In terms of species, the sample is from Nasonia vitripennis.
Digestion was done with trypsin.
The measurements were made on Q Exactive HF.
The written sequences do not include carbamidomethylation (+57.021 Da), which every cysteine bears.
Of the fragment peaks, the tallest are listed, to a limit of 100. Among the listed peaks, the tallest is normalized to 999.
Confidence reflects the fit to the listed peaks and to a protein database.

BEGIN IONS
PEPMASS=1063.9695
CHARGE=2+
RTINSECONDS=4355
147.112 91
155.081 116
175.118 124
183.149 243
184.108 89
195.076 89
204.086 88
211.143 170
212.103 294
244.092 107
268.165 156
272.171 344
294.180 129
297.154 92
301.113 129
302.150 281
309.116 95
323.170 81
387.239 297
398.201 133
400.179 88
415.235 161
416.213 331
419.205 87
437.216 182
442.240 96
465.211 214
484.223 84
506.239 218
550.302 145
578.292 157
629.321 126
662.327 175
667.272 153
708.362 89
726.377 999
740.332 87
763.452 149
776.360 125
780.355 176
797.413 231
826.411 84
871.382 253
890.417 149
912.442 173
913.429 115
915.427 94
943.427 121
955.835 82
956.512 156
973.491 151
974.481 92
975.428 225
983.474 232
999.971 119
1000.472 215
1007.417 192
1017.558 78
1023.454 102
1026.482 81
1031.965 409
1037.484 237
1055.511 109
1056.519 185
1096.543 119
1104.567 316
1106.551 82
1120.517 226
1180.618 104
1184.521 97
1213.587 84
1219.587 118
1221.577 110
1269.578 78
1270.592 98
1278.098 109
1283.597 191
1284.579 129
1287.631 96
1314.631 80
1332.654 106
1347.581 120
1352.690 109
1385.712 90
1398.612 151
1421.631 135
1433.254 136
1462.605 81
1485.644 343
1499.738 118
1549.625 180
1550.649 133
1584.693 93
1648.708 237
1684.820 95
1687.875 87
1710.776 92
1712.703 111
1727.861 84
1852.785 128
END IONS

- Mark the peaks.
  175.118 (y1) | 272.171 (y2) | 419.205 (y3) | 506.239 (y4) | 662.327 (y6) | 776.360 (y7) | 890.417 (y8) | 1037.484 (y9) | 1184.521 (y10) | 1347.581 (y11) | 1462.605 (y12) | 1549.625 (y13) | 1712.703 (y14) | 1007.417 (y17++) | 211.143 (b2) | 268.165 (b3) | 415.235 (b4) | 578.292 (b5) | 780.355 (b7) | 943.427 (b8) | 442.240 (y4-CH4SO) | 826.411 (y8-CH4SO) | 1120.517 (y10-CH4SO) | 1398.612 (y12-CH4SO) | 1485.644 (y13-CH4SO) | 1648.708 (y14-CH4SO) | 1852.785 (y16-CH4SO) | 975.428 (y17-CH4SO++) | 183.149 (a2) | 387.239 (a4) | 550.302 (a5) | 915.427 (a8) | 1031.965 (precursor-CH4SO++) | 302.150 (internal PGF) | 465.211 (internal PGFY) | 667.272 (internal PGFYSD)

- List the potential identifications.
  * LPGFYSDYM[+15.9949]FNNGVSM[+15.9949]PR (99%)